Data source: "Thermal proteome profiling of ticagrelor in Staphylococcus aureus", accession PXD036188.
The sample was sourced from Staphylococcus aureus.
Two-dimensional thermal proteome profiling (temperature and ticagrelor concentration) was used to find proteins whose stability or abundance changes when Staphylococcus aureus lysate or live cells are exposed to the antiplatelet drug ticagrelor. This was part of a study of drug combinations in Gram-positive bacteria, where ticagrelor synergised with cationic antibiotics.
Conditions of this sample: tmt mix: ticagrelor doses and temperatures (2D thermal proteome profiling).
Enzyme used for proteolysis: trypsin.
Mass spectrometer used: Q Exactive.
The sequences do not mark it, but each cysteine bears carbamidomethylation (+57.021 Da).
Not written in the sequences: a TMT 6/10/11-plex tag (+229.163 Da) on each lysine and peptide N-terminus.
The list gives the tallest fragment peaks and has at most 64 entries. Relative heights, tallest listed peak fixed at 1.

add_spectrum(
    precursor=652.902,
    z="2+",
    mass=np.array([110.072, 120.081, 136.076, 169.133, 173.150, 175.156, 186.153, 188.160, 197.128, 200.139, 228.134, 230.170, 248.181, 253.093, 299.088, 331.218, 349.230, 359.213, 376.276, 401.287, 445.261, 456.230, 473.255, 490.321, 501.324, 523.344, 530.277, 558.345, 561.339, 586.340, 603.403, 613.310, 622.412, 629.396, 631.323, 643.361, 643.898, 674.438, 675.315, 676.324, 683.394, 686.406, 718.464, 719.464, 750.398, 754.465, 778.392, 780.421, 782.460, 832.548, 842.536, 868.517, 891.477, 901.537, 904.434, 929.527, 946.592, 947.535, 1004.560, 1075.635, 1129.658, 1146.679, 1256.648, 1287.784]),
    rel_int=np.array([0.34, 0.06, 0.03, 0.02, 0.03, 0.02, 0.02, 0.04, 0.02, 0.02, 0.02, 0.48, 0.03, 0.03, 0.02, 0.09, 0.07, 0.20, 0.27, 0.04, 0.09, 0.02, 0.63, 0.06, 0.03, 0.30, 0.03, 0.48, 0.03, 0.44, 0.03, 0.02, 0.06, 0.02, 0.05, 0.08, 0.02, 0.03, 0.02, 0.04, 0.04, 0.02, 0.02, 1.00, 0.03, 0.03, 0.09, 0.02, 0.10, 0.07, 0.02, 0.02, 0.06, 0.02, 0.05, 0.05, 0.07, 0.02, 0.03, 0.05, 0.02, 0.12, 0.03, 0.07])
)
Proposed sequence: ENIPVFK
ID confidence: 99%
Modified residues: only the fixed ones | Formula: C56[13C]8H103N11[15N]2O15 | Monoisotopic mass: 1303.7906 Da | Explained intensity: 73% | Cleavages seen: 6 of 6 | Order taken from the database: none
Interpreted peaks: F immonium = 120.081; internal PV-CO = 169.133; internal PV = 197.128; internal NI-CO = 200.139; internal NI = 228.134; cleaved tag = 230.170; a1 = 331.218; b1 = 359.213; y1 = 376.276; a2 = 445.261; b2-NH3 = 456.230; b2 = 473.255; y2 = 523.344; a3 = 558.345; b3 = 586.340; y3 = 622.412; precursor-H2O++ = 643.898; b4 = 683.394; y4 = 719.464; a5 = 754.465; b5 = 782.460; y5 = 832.548; a6 = 901.537; b6 = 929.527; y6 = 946.592